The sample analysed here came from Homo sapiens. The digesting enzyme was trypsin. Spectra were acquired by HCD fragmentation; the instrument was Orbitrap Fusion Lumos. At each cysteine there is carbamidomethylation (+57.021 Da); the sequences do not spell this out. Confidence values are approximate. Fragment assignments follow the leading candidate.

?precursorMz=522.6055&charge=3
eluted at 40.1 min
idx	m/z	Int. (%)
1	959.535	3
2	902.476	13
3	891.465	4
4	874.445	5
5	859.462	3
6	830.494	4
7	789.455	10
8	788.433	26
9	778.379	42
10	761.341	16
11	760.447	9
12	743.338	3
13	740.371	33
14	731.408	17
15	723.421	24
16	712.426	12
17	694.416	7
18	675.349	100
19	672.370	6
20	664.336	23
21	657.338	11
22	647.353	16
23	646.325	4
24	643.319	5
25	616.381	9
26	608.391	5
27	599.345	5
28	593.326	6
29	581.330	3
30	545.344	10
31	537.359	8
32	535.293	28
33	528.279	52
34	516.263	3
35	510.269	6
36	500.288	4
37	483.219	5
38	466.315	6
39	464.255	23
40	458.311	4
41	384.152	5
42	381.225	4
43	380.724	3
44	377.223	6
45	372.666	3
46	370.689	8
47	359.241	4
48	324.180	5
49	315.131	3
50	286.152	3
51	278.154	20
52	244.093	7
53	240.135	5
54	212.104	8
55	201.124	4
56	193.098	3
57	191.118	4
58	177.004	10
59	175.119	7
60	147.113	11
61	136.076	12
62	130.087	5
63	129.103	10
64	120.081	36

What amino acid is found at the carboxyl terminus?
Lysine, K.

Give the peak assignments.
  147.113 y(1) +K
  278.154 y(2) +M
  377.223 y(3) +V
  464.255 y(4) +S
  535.293 y(5) +A
  664.336 y(6) +E
  778.379 y(7) +N
  891.465 y(8) +L
  286.152 b(2) +ER
  528.279 b(4) +IE
  675.349 b(5) +F
  788.433 b(6) +L
  902.476 b(7) +N
  516.263 b(8)++ +E
  129.103 y(1)-H2O
  130.087 y(1)-NH3
  646.325 y(6)-H2O
  874.445 y(8)-NH3
  381.225 b(3)-H2O
  191.118 b(3)-H2O++
  510.269 b(4)-H2O
  657.338 b(5)-H2O
  500.288 a(4)
  647.353 a(5)
  244.093 internal NE
  315.131 internal NEA
  120.081 immonium F

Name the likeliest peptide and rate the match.
1. ERIEFLNEASVMK (prob. 99%)

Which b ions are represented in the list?
b2, b4, b5, b6, b7 and b8.

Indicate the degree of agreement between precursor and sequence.
The calculated m/z equals 522.6046; accordingly, the error equals +1.7 ppm.

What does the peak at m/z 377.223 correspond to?
The peak at m/z 377.223 belongs to y(3), i.e. the last 3 residues (VMK), charge 1+.